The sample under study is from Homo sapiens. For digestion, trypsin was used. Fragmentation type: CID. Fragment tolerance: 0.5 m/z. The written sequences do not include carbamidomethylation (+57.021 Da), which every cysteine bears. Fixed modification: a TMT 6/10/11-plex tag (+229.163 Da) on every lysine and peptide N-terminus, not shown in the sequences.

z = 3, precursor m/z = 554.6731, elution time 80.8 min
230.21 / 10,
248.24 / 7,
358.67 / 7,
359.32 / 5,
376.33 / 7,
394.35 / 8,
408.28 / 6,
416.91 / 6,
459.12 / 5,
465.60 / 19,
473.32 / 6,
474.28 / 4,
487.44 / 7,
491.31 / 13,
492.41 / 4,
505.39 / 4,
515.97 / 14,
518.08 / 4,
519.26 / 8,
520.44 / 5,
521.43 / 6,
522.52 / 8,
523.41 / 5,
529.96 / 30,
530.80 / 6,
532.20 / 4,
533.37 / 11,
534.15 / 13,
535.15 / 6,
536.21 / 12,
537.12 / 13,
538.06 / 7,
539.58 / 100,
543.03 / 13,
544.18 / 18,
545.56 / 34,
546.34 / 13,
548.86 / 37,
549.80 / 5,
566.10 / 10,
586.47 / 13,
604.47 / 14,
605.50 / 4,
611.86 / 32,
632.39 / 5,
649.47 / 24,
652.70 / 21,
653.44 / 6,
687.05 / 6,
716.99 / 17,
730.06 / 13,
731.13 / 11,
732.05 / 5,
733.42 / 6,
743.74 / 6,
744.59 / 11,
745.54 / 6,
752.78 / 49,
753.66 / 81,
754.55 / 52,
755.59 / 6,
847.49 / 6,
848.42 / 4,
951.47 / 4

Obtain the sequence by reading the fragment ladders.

Precursor record: m/z 554.6731 | charge 3+ | neutral mass 1660.997 Da.

y ladder, read from the C-terminal end, beginning with water plus a proton (19.018):
y1 376.33: +357.31 = K(+229.16)
y2 491.31: +114.98 = a mass that would fit D
y3 604.47: +113.16 = L/I
y4 733.42: +128.95 = E
y5 847.49: +114.07 = N
From: last y ion; to: whole peptide (MH+); difference: 814.51 = residues left unassigned

The steps fix {814.51}NEL{114.98}K, where a mass stands for residues that they leave open. Any L could be I.

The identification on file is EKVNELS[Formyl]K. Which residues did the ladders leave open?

Gap 814.51 -> [TMT6plex]-EK[TMT6plex]V (814.532)
Gap 114.98 -> S[Formyl] (115.027)
The whole peptide comes to 1660.997 Da, against 1660.997 measured.

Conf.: 85%
Fragment annotation: {"y1": 376.33, "b4++": 465.60, "y2-H2O": 473.32, "y2": 491.31, "y2 M+1": 492.41, "b5++": 529.96, "precursor-H2O+++": 548.86, "b6++ or y3-H2O": 586.47, "y3": 604.47, "y3 M+1": 605.50, "y7++": 652.70, "y4": 733.42, "y5": 847.49, "y5 M+1": 848.42}